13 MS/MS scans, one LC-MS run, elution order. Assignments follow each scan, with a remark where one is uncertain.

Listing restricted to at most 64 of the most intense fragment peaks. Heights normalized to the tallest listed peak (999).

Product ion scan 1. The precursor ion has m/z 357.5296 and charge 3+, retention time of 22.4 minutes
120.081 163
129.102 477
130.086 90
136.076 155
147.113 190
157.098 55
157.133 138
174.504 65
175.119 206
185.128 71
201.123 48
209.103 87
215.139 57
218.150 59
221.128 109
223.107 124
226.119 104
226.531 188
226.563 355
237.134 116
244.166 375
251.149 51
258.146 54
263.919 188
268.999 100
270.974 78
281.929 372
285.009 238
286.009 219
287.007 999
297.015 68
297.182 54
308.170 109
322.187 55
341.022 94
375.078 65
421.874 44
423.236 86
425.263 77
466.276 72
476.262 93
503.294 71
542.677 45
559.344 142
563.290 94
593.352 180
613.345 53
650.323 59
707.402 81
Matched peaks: [(175.12, "y1"), (593.35, "y5"), (136.08, "imm. Y"), (707.40, "y6"), (425.26, "y3"), (297.18, "y5^2+"), (201.12, "b2")]
Putative IDs: {"LSYNPAIHR": "75%"}

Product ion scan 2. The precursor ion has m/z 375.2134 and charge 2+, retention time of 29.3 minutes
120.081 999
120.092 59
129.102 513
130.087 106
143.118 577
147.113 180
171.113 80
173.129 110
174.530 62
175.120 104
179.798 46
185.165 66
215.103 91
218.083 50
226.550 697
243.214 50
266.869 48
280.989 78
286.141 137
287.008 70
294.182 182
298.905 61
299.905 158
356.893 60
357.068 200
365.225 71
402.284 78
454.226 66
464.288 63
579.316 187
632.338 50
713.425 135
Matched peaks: [(120.08, "imm. F"), (143.12, "a2"), (129.10, "y1-H2O"), (579.32, "y5"), (294.18, "y2"), (147.11, "y1"), (286.14, "b3"), (130.09, "y1-NH3"), (215.10, "internal VD"), (171.11, "b2"), (464.29, "y4")]
Putative IDs: {"AVDVAFK": "80%"}

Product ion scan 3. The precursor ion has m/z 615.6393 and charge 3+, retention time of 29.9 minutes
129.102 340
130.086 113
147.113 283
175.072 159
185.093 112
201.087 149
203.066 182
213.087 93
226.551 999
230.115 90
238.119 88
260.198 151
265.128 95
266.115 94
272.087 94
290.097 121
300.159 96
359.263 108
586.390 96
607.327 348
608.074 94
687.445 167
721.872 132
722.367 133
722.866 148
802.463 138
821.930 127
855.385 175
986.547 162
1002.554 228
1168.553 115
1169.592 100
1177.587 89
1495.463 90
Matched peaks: [(129.10, "y1-H2O"), (147.11, "y1"), (203.07, "b2"), (175.07, "a2"), (722.87, "y11^2+ iso2"), (722.37, "y11^2+ iso1"), (721.87, "y11^2+"), (821.93, "y13^2+"), (290.10, "b3"), (130.09, "y1-NH3"), (272.09, "b3-H2O"), (1177.59, "y9-NH3")]
Putative IDs: {"SDSLTFEERETFKQK": "90%"}

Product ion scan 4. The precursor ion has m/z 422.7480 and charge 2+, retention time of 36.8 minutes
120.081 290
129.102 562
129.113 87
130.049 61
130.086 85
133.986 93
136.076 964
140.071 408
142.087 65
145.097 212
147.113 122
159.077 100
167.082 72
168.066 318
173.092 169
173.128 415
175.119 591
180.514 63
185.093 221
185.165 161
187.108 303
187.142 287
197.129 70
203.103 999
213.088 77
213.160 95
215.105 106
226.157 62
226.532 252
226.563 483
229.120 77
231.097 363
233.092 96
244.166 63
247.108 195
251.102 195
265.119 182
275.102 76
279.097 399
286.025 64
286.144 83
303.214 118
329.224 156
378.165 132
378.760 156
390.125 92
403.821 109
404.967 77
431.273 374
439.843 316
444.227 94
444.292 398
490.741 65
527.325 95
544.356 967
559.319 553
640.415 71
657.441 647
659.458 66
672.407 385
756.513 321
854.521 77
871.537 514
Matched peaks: [(175.12, "y1"), (559.32, "y5"), (444.29, "y4"), (672.41, "y6"), (145.10, "a2"), (173.09, "b2"), (129.11, "imm. R")]
Putative IDs: {"ATIDGLVR": "75%"}
Looks chimeric with: TEYDVILQKR [z=3] - b2 231.10, y2 303.21, y3 431.27, y4 544.36, y5 657.44, y6 756.51, y7 871.54

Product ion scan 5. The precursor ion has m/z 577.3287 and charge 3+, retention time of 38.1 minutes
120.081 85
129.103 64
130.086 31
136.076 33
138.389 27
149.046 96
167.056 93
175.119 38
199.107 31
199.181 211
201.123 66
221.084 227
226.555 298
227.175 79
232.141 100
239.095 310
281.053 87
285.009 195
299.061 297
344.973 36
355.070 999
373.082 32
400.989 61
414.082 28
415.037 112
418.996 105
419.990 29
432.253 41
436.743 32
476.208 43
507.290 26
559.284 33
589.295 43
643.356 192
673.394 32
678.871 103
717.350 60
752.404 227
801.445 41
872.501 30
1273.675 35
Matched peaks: nothing assigned
Putative IDs: no confident match

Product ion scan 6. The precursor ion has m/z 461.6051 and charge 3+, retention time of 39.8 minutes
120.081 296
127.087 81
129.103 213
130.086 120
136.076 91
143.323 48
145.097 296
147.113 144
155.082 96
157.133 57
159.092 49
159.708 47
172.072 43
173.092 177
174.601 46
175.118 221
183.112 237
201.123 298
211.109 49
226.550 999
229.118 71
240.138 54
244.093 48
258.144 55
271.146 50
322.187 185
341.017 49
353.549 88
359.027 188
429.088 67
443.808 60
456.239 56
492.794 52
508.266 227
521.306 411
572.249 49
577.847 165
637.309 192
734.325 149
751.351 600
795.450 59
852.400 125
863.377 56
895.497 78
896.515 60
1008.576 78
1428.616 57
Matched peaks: [(521.31, "y10^2+"), (201.12, "a2"), (129.10, "y1-H2O"), (577.85, "y11^2+"), (147.11, "y1"), (130.09, "y1-NH3"), (229.12, "b2"), (258.14, "y2-H2O"), (492.79, "y9^2+"), (211.11, "b2-H2O")]
Putative IDs: {"EVLGGRPLTLAEK": "90%"}

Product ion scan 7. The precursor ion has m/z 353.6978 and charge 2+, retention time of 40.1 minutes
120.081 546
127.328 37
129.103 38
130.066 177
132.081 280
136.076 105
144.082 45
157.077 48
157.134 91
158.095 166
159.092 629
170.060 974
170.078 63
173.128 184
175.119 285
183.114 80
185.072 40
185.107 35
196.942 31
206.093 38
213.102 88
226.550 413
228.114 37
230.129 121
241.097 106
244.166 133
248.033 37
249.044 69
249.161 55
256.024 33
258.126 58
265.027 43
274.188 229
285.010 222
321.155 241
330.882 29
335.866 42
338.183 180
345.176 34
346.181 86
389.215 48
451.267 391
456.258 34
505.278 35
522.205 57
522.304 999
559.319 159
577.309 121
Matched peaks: nothing assigned
Putative IDs: unidentified

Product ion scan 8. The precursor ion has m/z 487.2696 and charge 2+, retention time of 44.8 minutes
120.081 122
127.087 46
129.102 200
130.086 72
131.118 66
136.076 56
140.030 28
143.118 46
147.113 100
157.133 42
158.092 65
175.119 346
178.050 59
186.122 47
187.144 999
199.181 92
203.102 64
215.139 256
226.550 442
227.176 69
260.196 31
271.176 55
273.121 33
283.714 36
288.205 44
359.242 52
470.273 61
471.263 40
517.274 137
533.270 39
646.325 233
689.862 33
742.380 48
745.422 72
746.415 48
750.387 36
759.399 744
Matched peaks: [(187.14, "a2"), (759.40, "y6"), (175.12, "y1"), (215.14, "b2"), (517.27, "y4"), (199.18, "internal IL-CO"), (227.18, "internal IL"), (158.09, "y1-NH3"), (742.38, "y6-NH3"), (273.12, "y2-NH3")]
Putative IDs: {"TILENLDR": "75%"}

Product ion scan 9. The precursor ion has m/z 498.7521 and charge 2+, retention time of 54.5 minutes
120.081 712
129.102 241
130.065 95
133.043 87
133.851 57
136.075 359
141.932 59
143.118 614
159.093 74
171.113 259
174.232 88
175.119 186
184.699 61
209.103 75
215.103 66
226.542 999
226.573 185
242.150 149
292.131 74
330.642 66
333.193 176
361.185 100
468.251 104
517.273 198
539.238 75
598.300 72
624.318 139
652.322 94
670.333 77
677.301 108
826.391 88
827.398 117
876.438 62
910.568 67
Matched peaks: [(143.12, "a2"), (136.08, "imm. Y"), (171.11, "b2"), (129.10, "y1-H2O"), (333.19, "y2"), (242.15, "b3"), (624.32, "y4"), (826.39, "y6"), (159.09, "imm. W")]
Putative IDs: {"GLAMYQWK": "60%"}
Looks chimeric with: AHGGFSIFC[+57.0215]GVGER [z=3] - y1 175.12, b2 209.10, y3 361.19, y5 517.27, b7 670.33, y6 677.30

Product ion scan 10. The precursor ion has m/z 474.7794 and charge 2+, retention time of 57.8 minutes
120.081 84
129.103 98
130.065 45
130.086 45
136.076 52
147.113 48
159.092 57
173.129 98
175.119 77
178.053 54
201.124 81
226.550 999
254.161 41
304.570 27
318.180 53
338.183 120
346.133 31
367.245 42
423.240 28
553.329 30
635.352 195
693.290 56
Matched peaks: [(635.35, "y5"), (173.13, "a2"), (201.12, "b2"), (175.12, "y1"), (318.18, "y5^2+"), (136.08, "imm. Y")]
Putative IDs: {"SLIPSYIR": "50%"}

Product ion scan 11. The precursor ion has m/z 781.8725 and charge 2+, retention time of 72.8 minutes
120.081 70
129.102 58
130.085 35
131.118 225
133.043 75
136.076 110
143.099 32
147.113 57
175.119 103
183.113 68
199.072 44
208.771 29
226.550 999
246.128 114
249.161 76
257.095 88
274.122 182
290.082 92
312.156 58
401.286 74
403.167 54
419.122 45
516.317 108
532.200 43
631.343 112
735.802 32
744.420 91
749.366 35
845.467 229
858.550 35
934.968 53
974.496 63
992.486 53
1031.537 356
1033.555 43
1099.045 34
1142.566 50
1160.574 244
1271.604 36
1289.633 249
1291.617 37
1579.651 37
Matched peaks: nothing assigned
Putative IDs: not identified

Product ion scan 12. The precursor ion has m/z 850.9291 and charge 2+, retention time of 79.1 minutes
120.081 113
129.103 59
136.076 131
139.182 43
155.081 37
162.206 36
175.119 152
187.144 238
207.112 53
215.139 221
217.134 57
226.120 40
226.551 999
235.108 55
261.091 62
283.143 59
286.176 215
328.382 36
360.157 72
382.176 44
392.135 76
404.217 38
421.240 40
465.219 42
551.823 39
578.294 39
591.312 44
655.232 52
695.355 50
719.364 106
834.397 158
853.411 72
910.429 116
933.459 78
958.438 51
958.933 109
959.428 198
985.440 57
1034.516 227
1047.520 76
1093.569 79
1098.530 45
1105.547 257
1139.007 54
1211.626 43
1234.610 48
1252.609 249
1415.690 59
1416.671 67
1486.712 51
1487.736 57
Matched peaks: nothing assigned
Putative IDs: unidentified

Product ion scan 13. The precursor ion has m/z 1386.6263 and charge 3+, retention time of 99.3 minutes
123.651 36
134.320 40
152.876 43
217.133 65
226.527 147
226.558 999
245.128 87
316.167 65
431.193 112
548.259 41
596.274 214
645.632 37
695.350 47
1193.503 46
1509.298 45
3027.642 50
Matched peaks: nothing assigned
Putative IDs: unassigned

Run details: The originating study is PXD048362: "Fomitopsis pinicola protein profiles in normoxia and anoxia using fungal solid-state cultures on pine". The origin of the sample is Fomitopsis pinicola. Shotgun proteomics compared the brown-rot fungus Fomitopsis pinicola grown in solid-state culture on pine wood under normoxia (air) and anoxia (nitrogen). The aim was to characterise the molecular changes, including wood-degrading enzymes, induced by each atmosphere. Protease: trypsin. The instrument was Orbitrap Exploris 480.